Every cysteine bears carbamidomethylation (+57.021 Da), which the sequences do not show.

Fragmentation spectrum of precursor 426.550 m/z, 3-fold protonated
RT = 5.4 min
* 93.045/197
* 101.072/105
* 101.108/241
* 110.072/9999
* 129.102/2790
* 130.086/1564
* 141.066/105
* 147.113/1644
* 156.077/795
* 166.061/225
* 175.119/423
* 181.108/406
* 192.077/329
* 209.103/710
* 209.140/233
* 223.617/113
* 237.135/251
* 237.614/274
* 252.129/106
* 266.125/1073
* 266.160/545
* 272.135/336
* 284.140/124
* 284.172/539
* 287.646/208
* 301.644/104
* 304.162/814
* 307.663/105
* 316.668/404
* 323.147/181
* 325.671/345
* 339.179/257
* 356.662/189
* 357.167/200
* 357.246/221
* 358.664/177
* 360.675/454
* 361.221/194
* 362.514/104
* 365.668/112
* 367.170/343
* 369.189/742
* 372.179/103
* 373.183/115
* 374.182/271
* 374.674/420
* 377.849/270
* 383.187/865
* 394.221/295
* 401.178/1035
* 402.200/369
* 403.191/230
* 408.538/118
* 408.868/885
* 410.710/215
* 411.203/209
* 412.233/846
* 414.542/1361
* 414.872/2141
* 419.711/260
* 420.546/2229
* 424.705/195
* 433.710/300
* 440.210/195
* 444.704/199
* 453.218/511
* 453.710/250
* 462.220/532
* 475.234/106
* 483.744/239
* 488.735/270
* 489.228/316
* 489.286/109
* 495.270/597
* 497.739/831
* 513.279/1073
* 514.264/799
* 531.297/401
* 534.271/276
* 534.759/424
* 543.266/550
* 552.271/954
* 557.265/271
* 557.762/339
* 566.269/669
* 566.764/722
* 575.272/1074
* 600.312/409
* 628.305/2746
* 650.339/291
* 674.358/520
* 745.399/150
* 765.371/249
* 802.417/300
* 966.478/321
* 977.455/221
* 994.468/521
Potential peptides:
1. RDELNHTGAHK	very strong
Monoisotopic mass: 1276.6272 Da | Share of listed intensity explained: 67% | Measured neutral mass: 1276.628 Da | Residues whose order the peaks leave open: R1-D2
Marked peaks: 147.113 y1, 284.172 y2, 412.233 y4, 513.279 y5, 650.339 y6, 325.671 y6(2+), 272.135 b2, 401.178 b3, 514.264 b4, 628.305 b5, 765.371 b6, 383.187 b6(2+), 433.710 b7(2+), 462.220 b8(2+), 994.468 b9, 497.739 b9(2+), 566.269 b10(2+), 129.102 y1-H2O, 130.086 y1-NH3, 266.160 y2-H2O, 394.221 y4-H2O, 495.270 y5-H2O, 316.668 y6-H2O(2+), 552.271 y10-H2O(2+), 374.182 b6-H2O(2+), 374.674 b6-NH3(2+), 424.705 b7-H2O(2+), 453.218 b8-H2O(2+), 453.710 b8-NH3(2+), 977.455 b9-NH3, 488.735 b9-H2O(2+), 489.228 b9-NH3(2+), 557.265 b10-H2O(2+), 557.762 b10-NH3(2+), 373.183 a3, 600.312 a5, 966.478 a9, 420.546 precursor-H2O(3+), 181.108 internal-AH-CO, 209.103 internal-AH, 266.125 internal-GAH, 101.108 K immonium, 110.072 H immonium

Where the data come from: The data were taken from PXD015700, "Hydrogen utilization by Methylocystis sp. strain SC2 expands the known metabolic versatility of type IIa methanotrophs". The sample comes from Methylocystis hydrogenophila. The proteins had been digested by trypsin. The measurements were made on Q Exactive.